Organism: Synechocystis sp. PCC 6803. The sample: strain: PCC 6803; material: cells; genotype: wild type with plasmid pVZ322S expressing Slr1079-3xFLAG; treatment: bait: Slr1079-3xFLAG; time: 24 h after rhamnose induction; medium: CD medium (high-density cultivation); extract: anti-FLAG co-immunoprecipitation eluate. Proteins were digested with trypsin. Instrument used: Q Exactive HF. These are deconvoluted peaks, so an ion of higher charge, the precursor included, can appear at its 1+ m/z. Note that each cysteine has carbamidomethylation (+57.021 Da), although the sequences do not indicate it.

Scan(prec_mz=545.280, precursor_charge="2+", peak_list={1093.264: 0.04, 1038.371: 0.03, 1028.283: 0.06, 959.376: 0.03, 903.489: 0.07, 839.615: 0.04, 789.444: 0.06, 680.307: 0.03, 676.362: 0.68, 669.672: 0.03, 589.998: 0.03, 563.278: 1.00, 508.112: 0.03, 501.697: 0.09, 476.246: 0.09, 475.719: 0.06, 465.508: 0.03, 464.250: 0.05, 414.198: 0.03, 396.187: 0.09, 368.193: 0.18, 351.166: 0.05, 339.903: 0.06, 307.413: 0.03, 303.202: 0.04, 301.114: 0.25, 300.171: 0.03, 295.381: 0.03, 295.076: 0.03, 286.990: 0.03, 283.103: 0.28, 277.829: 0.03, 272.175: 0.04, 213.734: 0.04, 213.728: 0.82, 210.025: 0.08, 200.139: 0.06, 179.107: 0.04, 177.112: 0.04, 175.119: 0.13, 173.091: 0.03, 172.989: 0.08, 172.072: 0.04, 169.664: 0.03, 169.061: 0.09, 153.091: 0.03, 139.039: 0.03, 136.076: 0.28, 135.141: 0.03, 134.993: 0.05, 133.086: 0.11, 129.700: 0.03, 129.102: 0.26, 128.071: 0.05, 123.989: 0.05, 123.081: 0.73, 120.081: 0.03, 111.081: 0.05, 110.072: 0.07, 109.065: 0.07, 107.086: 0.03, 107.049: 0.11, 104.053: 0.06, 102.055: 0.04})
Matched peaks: 102.055 -> a1 | 169.061 -> b2-18 | 175.119 -> y1 | 283.103 -> b3-18 | 301.114 -> b3 | 396.187 -> b4-18 | 414.198 -> b4 | 476.246 -> y4 | 563.278 -> y5 | 676.362 -> y6 | 789.444 -> y7 | 903.489 -> y8
Sequence: EGNLLSTAER
ID confidence: 99%
Bond coverage: 6 of 9; Species: Synechocystis sp.; Neutral mass: 1088.545 Da; Residues whose order the peaks leave open: E1-G2, T7-E9